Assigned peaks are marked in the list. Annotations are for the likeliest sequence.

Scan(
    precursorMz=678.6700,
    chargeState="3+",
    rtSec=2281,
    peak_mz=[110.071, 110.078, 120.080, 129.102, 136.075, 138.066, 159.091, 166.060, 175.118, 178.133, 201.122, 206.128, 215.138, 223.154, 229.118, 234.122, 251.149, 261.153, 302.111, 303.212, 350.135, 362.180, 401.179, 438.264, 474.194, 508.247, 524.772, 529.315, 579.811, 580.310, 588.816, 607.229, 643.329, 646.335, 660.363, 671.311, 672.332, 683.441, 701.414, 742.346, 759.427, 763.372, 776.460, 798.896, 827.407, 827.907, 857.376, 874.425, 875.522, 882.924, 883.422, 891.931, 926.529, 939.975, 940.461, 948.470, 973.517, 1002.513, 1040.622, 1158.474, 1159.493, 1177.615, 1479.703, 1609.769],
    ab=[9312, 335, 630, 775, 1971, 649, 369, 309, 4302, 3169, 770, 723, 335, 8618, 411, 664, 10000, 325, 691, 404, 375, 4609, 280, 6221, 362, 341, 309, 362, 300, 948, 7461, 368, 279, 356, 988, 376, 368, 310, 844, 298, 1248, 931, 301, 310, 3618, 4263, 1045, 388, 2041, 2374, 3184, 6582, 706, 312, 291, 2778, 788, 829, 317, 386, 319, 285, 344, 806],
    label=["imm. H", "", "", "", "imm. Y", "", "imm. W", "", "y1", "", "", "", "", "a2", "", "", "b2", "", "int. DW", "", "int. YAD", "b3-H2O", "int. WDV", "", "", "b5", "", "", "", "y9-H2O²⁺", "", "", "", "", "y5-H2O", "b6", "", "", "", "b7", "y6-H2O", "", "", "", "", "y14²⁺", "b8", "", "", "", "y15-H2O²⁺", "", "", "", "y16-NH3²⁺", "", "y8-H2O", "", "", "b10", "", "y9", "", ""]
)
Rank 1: HLEGAYADWDVVM[Oxidation]SRLR
Confidence in the match: 90%
Alternatives: -
Formula: C89H136N26O27S; Monoisotopic mass: 2032.9789 Da; Precursor mass error: +4.6 ppm; Protein match: Gamma-butyrobetaine dioxygenase (BBOX1, O75936); Measured neutral mass: 2032.988 Da

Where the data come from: Sample: Homo sapiens. Protease used: trypsin. Peptides were fragmented with HCD.